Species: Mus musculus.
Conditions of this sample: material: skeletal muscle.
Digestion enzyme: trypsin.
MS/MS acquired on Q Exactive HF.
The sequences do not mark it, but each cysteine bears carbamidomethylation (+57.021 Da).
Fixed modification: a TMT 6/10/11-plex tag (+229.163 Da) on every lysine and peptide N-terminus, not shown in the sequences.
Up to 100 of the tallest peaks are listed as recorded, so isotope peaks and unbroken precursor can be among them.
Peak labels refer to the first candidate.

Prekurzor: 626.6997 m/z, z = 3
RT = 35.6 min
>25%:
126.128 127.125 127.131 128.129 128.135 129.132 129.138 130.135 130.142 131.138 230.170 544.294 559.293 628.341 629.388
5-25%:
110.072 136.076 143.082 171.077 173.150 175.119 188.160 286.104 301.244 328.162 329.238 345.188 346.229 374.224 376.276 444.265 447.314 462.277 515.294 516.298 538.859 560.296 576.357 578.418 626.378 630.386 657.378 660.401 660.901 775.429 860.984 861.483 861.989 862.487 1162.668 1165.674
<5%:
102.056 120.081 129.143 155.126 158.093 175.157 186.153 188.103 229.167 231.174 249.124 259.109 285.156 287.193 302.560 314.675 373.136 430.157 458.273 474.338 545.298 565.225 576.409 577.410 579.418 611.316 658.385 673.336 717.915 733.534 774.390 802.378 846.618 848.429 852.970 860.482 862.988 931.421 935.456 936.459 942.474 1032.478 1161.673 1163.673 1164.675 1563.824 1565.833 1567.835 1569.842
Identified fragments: 102.056 [immonium E] | 126.128 [reporter ion] | 127.125 [reporter ion] | 127.131 [reporter ion] | 128.129 [reporter ion] | 128.135 [reporter ion] | 129.132 [reporter ion] | 129.138 [reporter ion] | 129.143 [reporter ion] | 130.135 [reporter ion] | 130.142 [reporter ion] | 131.138 [reporter ion] | 230.170 [whole tag] | 231.174 [whole tag 13C] | 301.244 [a1] | 329.238 [b1] | 373.136 [int NEE] | 376.276 [y1] | 444.265 [b2] | 474.338 [y4++] | 538.859 [y5++] | 559.293 [b3] | 560.296 [b3 13C] | 660.401 [y7++] | 660.901 [y7++ 13C] | 673.336 [b4] | 717.915 [y8++] | 733.534 [y2] | 775.429 [y9++] | 802.378 [b5] | 846.618 [y3] | 931.421 [b6] | 1032.478 [b7]
Peptide: VDDNEETIKK
Chance of being right: 99%
Mods: only the fixed ones
Bonds covered: 9 of 9
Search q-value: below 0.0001
Species: Mus musculus